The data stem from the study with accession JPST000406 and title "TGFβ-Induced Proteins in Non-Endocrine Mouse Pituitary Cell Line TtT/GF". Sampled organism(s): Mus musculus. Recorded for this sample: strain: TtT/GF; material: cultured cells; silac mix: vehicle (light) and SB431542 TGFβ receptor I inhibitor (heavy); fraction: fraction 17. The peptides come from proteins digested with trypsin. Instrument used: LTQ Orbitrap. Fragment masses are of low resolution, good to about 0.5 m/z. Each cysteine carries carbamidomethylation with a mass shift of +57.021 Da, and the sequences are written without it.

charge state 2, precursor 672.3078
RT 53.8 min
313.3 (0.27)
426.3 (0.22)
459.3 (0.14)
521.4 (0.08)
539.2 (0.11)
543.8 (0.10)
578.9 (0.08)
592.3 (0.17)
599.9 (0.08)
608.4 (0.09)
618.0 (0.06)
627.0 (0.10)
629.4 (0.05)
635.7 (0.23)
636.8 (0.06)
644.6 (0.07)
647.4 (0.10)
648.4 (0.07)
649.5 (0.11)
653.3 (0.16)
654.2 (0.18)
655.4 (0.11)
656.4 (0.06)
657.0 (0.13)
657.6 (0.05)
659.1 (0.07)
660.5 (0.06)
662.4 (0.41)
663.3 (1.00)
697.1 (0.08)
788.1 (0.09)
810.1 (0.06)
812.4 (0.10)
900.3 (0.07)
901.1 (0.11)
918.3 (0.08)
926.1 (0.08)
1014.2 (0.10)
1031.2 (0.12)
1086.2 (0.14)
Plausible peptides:
1. CPCNCLLICK[Label:13C(6)], 99%
PTMs: a heavy SILAC label on K10; Calculated monoisotopic mass: 1342.5961 Da; Mass error: +3.7 ppm; Matched intensity: 47%; Bond coverage: 6 of 9; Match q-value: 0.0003
Annotated peaks:
y2: 313.3
y3: 426.3
y4: 539.2
y6: 812.4
y8: 1086.2
y8²⁺: 543.8
y9²⁺: 592.3
b7: 918.3
b8: 1031.2
y4-H2O: 521.4
b6-NH3: 788.1
b7-H2O: 900.3
precursor-H2O²⁺: 663.3